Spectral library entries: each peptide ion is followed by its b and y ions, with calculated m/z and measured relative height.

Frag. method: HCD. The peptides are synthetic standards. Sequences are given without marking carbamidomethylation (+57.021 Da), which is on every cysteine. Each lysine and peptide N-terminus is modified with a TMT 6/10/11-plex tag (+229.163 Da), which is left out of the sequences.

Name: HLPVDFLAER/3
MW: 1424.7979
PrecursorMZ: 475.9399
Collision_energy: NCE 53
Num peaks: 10
175.119 35 y1+
184.118 6 b1++
240.660 1 b2++
304.162 3 y2+
367.229 100 b1+
375.199 8 y3+
480.313 21 b2+
488.283 4 y4+
635.351 4 y5+
750.378 2 y6+

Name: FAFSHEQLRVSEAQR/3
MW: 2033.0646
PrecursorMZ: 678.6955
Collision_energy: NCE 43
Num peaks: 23
175.119 100 y1+
252.132 2 y4++
303.178 6 y2+
374.215 25 y3+
377.239 26 b1+
410.221 11 b5++
448.276 31 b2+
474.742 17 b6++
503.257 4 y4+
538.772 11 b7++
543.804 12 y9++
590.289 16 y5+
595.344 28 b3+
608.326 4 y10++
673.364 6 b9++
682.376 43 b4+
689.358 18 y6+
766.415 3 b11++
819.435 3 b5+
829.424 8 y14++
830.936 7 b12++
930.484 5 b14++
948.478 5 b6+

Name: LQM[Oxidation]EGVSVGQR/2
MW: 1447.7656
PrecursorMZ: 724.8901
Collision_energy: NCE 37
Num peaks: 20
175.119 79 y1+
303.178 6 y2+
343.254 100 b1+
360.199 20 y3+
459.267 18 y4+
471.313 68 b2+
546.299 22 y5+
618.348 6 b3+
645.368 8 y6+
702.389 72 y7+
747.391 8 b4+
804.412 13 b5+
831.432 34 y8+
903.481 9 b6+
978.467 3 y9+
990.513 10 b7+
1089.581 3 b8+
1106.526 4 y10+
1146.603 3 b9+
1274.661 2 b10+

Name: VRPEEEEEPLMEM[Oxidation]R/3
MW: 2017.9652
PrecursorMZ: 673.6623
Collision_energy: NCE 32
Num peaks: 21
175.119 38 y1+
243.174 12 b2++
322.154 23 y2+
356.221 18 b4++
396.691 13 y6++
420.742 16 b5++
451.197 3 y3+
485.264 30 b6++
485.340 5 b2+
549.785 44 b7++
582.237 10 y4+
614.306 95 b8++
662.833 63 b9++
719.375 100 b10++
784.895 31 b11++
792.374 31 y6+
849.416 78 b12++
921.417 11 y7+
1050.459 6 y8+
1227.605 26 b8+
1437.742 6 b10+

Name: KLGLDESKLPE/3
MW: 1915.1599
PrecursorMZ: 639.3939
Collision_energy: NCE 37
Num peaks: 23
148.060 4 y1+
245.113 80 y2+
294.218 25 b1++
350.760 14 b2++
358.197 8 y3+
379.270 29 b3++
435.812 13 b4++
493.326 100 b5++
557.847 20 b6++
587.428 14 b1+
601.363 16 b7++
700.512 4 b2+
715.455 8 y4+
779.992 15 b8++
802.487 16 y5+
836.534 7 b9++
870.618 2 b4+
931.530 12 y6+
985.645 10 b5+
1046.557 7 y7+
1114.687 4 b6+
1201.719 5 b7+
1216.662 3 y9+

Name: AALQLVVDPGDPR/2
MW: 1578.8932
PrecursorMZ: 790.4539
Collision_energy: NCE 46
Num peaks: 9
175.119 44 y1+
272.172 100 y2+
301.207 19 b1+
372.244 27 b2+
485.328 18 b3+
541.273 3 y5+
613.387 25 b4+
726.471 8 b5+
825.540 1 b6+

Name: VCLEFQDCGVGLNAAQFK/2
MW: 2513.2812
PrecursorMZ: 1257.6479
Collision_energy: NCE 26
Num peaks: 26
329.239 45 b1+
376.276 66 y1+
489.269 20 b2+
523.344 56 y2+
602.353 31 b3+
651.403 47 y3+
722.440 39 y4+
731.396 78 b4+
793.477 29 y5+
878.464 36 b5+
907.520 51 y6+
1006.523 40 b6+
1020.604 11 y7+
1077.625 71 y8+
1093.532 7 y17++
1121.550 100 b7+
1176.694 11 y9+
1233.715 26 y10+
1281.581 17 b8+
1338.602 9 b9+
1393.746 58 y11+
1437.670 28 b10+
1494.692 10 b11+
1508.773 19 y12+
1607.776 10 b12+
1783.900 6 y14+

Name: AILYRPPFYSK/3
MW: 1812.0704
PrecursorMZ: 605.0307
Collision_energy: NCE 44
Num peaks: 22
301.207 83 b1+
376.276 35 y1+
414.291 95 b2+
423.774 17 b5++
435.750 12 y5++
463.308 53 y2+
484.276 32 y6++
527.375 100 b3+
562.327 3 y7++
594.361 3 b8++
626.371 50 y3+
643.858 2 y8++
675.892 2 b9++
690.439 24 b4+
700.400 7 y9++
719.408 1 b10++
756.942 5 y10++
773.440 23 y4+
846.540 4 b5+
870.492 32 y5+
967.545 36 y6+
1286.709 2 y8+